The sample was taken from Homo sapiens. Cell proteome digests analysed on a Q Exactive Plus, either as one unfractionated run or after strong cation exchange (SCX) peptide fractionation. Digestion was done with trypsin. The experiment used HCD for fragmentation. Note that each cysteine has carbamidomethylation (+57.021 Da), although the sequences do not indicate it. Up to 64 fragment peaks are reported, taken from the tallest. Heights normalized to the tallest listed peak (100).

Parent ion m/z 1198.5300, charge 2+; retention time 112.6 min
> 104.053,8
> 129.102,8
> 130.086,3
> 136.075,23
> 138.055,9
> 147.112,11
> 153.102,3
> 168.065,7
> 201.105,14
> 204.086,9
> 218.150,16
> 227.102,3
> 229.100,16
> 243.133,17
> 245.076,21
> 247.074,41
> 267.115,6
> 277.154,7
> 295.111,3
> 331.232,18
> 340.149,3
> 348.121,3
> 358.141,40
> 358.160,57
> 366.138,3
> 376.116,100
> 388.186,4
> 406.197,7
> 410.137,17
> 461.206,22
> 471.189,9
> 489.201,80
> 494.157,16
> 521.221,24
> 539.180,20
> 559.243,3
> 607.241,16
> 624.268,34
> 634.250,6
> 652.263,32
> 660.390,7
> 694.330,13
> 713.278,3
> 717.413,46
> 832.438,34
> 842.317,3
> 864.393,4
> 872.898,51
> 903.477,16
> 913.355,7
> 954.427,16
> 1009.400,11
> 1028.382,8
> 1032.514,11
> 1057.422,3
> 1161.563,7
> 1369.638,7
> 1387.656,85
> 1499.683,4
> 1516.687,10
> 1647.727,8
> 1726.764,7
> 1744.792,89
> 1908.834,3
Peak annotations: 104.05: immonium M, 129.10: y1-H2O, 130.09: y1-NH3, 136.08: immonium Y, 147.11: y1, 201.11: PM-CO internal, 218.15: y2, 227.10: EP internal, 229.10: PM internal, 243.13: EL internal, 245.08: DE internal, 247.07: b2, 277.15: LY internal, 331.23: y3, 340.15: DEL-H2O internal, 348.12: a3, 358.14: PME internal, 358.16: DEL internal, 376.12: b3, 388.19: ELY-H2O internal, 406.20: ELY internal, 461.21: a4, 471.19: b4-H2O, 489.20: b4, 521.22: DELY internal, 624.27: a5, 634.25: b5-H2O, 652.26: b5, 660.39: y6, 694.33: y13(2+), 713.28: PMEPEE internal, 717.41: y7, 832.44: y8, 864.39: y16-NH3(2+), 872.90: y16(2+), 903.48: y9, 954.43: y17(2+), 1009.40: b8, 1032.51: y10, 1161.56: y11, 1369.64: y13-H2O, 1387.66: y13, 1499.68: y14-NH3, 1516.69: y14, 1647.73: y15, 1726.76: y16-H2O, 1744.79: y16
Potential peptides:
1. MDELYPMEPEEEAN[Deamidated]GSEILAK (99%)
Mods: deamidation on N14
Chemical formula: C102H158N22O40S2
Cleavages seen: 16 of 20
Organism: Homo sapiens
Measured neutral mass: 2395.045 Da
Order not shown by the fragments: M1-D2, P9-E10, S16-I18